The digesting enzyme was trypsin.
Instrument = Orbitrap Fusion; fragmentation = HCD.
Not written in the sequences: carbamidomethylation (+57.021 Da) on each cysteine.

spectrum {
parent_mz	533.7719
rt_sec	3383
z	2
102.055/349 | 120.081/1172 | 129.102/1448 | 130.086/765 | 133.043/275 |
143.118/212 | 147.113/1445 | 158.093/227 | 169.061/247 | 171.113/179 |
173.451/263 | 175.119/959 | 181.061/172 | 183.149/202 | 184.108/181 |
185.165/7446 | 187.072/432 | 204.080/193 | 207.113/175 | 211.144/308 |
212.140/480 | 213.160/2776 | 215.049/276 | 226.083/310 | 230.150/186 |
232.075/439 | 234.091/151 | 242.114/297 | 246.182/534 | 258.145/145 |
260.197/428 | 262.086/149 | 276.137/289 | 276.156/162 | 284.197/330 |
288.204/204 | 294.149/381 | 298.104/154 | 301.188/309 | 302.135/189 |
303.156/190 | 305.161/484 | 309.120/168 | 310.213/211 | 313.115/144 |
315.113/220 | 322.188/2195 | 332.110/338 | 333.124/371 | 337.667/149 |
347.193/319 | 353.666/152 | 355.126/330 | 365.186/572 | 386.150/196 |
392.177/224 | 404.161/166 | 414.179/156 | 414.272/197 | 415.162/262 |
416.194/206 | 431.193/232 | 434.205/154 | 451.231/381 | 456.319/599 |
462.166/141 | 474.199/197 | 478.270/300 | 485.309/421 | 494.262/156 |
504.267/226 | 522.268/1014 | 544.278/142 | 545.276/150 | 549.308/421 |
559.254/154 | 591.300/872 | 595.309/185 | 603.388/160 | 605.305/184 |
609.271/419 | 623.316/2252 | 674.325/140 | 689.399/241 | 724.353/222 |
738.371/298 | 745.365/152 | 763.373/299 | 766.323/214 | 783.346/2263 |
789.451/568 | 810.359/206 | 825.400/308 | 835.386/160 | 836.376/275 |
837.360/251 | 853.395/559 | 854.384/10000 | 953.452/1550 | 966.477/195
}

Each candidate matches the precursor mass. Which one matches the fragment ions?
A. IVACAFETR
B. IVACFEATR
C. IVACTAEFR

C

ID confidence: very high, 99%
Peaks accounted for:
mz,ion
102.055,imm E
120.081,imm F
133.043,imm C(cam)
143.118,internal VA-CO
158.093,y1-NH3
171.113,internal VA
175.119,y1
185.165,a2
204.080,internal AC-CO
213.160,b2
232.075,internal AC
234.091,internal CT-CO
262.086,internal CT
284.197,b3
302.135,internal TAE
303.156,y5-H2O^2
305.161,y2-NH3
315.113,internal ACT-H2O
322.188,y2
333.124,internal ACT
392.177,y6^2
404.161,internal ACTA
434.205,y3-NH3
451.231,y3
462.166,internal CTAE
522.268,y4
545.276,b5
605.305,y5-H2O
623.316,y5
766.323,y6-NH3
783.346,y6
836.376,y7-H2O
837.360,y7-NH3
854.384,y7
953.452,y8
Further peaks fit a co-eluting peptide: ENSFSDELK/2 at m/z 534.75, with y1 147.113, y2 260.197, y4 504.267, y5 591.300, y6 738.371, y7 825.400